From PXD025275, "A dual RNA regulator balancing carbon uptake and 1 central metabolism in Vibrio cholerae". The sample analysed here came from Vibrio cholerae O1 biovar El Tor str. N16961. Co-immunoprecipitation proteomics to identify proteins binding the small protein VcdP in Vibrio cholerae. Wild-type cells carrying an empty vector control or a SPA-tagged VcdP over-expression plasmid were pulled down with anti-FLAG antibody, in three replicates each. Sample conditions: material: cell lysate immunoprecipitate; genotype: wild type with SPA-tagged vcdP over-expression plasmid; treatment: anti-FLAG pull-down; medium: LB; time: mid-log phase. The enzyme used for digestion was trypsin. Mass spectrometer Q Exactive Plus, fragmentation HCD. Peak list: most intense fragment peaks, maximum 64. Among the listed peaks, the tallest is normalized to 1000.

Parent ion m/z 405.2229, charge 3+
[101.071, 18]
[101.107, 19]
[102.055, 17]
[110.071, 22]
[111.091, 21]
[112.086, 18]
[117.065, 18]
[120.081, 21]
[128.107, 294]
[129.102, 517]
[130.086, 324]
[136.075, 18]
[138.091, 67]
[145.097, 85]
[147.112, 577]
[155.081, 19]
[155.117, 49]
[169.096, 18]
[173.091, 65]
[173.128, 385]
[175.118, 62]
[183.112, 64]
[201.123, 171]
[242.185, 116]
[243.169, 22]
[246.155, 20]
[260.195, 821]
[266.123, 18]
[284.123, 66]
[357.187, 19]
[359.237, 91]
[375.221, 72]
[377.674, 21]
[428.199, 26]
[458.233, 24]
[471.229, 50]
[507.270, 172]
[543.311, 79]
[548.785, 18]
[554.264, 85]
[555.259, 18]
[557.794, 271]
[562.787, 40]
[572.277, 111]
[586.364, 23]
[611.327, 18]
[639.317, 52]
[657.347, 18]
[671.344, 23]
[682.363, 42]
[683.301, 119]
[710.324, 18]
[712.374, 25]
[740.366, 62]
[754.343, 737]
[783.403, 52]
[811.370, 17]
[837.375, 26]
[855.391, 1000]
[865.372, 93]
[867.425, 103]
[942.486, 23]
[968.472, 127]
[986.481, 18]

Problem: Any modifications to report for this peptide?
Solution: None.

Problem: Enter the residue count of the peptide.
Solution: Number of residues: 11.

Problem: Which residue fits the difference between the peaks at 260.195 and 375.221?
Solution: A gap of 115.026 fits aspartate (D), residue mass 115.027.

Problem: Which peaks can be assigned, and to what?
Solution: 147.112: y1, 260.195: y2, 375.221: y3, 543.311: y5, 657.347: y6, 507.270: y9^2, 557.794: y10^2, 201.123: b2, 671.344: b6, 129.102: y1-H2O, 130.086: y1-NH3, 242.185: y2-H2O, 243.169: y2-NH3, 548.785: y10-H2O^2, 183.112: b2-H2O, 173.128: a2, 284.123: int(PAD), 357.187: int(AER), 458.233: int(TAER), 471.229: int(AERN), 101.107: K immonium, 102.055: E immonium, 112.086: R-NH3 immonium

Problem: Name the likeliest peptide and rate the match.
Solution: VTAERNPADLK (prob. 99%)

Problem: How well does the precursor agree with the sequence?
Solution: The m/z should be 405.2227 in theory, so the error is +0.5 ppm.

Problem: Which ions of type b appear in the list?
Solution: b2 and b6.